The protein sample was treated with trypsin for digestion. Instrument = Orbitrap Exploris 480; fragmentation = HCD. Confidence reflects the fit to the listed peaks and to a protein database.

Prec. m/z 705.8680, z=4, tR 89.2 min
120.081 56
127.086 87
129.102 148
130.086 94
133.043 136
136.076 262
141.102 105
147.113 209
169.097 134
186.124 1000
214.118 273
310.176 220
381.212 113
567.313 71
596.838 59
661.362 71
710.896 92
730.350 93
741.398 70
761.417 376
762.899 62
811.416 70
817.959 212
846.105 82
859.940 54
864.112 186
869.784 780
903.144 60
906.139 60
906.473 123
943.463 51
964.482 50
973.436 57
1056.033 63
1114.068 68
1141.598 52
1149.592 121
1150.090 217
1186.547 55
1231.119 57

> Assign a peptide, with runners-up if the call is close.
NVASRNVSDNELTVEERNLLSVAYK
P(correct): 0.99

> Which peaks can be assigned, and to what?
147.113 y1
310.176 y2
381.212 y3
567.313 y5
596.838 y10^2+
661.362 y11^2+
710.896 y12^2+
761.417 y13^2+
817.959 y14^2+
846.105 y22^3+
869.784 y23^3+
214.118 b2
741.398 b7
943.463 b9
1186.547 b11
129.102 y1-H2O
130.086 y1-NH3
186.124 a2
136.076 immonium Y

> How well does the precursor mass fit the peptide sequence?
By calculation the m/z is 705.8676, which means an error of +0.5 ppm.